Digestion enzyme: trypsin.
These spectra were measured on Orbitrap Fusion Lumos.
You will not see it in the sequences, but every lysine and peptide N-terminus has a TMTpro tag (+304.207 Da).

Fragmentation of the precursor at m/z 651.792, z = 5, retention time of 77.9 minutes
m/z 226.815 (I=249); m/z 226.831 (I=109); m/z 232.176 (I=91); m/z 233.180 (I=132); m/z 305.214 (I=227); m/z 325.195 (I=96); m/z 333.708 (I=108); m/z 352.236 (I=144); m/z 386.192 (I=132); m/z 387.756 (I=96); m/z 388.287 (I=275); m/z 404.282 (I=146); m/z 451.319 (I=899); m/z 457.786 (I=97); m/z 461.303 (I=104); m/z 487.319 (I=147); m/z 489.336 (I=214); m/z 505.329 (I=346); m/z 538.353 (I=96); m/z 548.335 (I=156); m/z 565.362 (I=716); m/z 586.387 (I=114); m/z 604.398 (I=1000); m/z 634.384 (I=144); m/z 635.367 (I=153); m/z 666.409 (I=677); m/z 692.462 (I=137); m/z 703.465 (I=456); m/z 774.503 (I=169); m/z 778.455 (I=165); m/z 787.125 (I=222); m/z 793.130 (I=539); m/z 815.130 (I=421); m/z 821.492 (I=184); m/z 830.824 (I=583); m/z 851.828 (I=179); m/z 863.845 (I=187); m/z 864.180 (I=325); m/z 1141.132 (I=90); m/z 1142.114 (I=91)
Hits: {"VTVVATGIGMDKRPEITLVTNK": "90%"}
Molecular formula: C126[13C]21H255N31[15N]6O41S
Calculated monoisotopic mass: 3253.9254 Da
Explained intensity: 66%
Explained peaks: 305.21 [cleaved tag] | 325.20 [y3-NH3^2] | 333.71 [y3^2] | 404.28 [b1] | 451.32 [y1] | 487.32 [b2-H2O] | 505.33 [b2] | 548.34 [y2-NH3] | 565.36 [y2] | 586.39 [b3-H2O] | 604.40 [b3] | 666.41 [y3] | 703.47 [b4] | 774.50 [b5] | 793.13 [b17^3] | 830.82 [b18^3] | 863.85 [b19^3] | 864.18 [b19^3 iso1]